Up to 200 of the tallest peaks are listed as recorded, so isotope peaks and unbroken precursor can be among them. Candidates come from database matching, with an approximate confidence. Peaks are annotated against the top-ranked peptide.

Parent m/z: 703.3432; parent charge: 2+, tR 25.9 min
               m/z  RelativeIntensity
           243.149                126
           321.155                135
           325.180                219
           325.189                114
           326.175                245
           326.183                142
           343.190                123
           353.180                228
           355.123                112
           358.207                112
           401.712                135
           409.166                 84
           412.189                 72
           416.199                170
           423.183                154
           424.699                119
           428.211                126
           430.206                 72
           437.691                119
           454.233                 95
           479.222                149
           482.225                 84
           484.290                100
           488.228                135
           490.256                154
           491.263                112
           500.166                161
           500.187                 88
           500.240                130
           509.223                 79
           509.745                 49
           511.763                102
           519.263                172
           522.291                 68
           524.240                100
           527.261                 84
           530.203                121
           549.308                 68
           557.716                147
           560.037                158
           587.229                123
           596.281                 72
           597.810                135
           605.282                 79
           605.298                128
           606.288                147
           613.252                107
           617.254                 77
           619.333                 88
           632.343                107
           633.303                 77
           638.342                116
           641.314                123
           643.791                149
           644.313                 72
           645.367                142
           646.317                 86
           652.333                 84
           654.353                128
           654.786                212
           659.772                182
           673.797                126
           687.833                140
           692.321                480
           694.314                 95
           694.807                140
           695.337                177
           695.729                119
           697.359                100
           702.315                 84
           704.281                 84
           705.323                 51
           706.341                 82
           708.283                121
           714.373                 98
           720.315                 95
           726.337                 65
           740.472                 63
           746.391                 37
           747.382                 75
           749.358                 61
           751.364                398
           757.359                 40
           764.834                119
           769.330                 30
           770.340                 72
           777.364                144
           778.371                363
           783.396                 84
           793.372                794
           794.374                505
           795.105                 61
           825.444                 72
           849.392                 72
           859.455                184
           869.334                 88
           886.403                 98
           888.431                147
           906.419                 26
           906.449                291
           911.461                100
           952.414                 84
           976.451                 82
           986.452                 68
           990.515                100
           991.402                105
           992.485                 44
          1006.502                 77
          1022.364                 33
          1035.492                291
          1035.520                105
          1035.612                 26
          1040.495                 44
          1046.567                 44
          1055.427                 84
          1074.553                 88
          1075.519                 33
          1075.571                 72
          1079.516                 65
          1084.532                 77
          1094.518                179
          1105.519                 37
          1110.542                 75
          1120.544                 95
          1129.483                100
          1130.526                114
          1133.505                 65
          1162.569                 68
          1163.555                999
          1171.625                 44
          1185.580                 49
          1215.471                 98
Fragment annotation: 490.256 -> y(4), 605.282 -> y(5) +N[Deamidated], 692.321 -> y(6) +S, 793.372 -> y(7) +T, 906.449 -> y(8) +L, 1035.492 -> y(9) +E, 1163.555 -> y(11) +GA, 500.240 -> b(5), 714.373 -> b(7) +LT, 358.207 -> y(3)-NH3, 888.431 -> y(8)-H2O, 509.745 -> y(9)-NH3^2+, 353.180 -> b(4)-H2O, 482.225 -> b(5)-H2O, 783.396 -> b(8)-H2O, 794.374 -> y(7) isotope
Top hit: EIGAELTSN[Deamidated]DTVR
Confidence in the match: secure
Precursor error: -1.0 ppm
Matched intensity: 27%
Source protein: GabD, succinate-semialdehyde dehydrogenase (gabD, Q57BN6)
Location: 216-228
Species: Brucella abortus

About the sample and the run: Species: Brucella abortus. Sample conditions: material: cell lysate; extract: Strep-tag affinity pull-down of MpcA (MagStrep XT beads). The digesting enzyme was trypsin. Measured on timsTOF Pro.